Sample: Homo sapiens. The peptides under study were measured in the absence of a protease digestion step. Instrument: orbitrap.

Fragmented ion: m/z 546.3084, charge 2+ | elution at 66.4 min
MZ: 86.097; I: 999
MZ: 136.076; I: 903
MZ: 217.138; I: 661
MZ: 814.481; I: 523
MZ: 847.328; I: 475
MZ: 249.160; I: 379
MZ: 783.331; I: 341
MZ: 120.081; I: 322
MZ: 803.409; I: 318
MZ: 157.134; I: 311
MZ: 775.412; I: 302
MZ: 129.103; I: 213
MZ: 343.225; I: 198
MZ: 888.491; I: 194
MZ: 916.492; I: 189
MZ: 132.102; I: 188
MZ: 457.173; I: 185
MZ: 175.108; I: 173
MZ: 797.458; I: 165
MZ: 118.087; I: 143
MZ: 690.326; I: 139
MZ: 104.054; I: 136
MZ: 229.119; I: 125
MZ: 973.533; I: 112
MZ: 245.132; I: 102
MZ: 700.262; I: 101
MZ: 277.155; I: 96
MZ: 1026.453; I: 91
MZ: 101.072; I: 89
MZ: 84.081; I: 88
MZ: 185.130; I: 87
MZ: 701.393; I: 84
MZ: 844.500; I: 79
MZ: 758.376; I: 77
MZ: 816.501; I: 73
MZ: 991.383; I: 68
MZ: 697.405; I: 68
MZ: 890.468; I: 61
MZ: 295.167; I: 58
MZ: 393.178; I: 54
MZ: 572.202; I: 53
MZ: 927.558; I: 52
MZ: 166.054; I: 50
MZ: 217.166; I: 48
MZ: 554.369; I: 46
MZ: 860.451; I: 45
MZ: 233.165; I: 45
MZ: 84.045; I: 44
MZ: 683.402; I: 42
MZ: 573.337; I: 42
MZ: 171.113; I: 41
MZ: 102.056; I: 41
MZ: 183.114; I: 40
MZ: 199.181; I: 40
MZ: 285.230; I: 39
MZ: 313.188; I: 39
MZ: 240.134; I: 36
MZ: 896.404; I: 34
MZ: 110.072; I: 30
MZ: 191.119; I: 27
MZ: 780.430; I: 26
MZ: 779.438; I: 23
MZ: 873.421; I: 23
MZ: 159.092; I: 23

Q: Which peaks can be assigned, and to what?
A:
132.10 → y1 +L
295.17 → y2 +Y
779.44 → y6
185.13 → b2 +AL
313.19 → b3 +Q
554.37 → b5 +KI
797.46 → b7 +EN
277.16 → y2-H2O
890.47 → y7-NH3
780.43 → b7-NH3
157.13 → a2
84.05 → E-H2O immonium
84.08 → K-NH3 immonium
86.10 → L/I immonium
101.07 → Q immonium
102.06 → E immonium
136.08 → Y immonium

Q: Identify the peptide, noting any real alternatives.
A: ALQKIENYL
Probability: 0.99

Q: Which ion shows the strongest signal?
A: The peak at m/z 86.097 is L/I immonium: the immonium ion of leucine or isoleucine.

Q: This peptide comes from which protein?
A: F-actin-uncapping protein LRRC16A (CARMIL1, Q5VZK9), residues 653 to 661.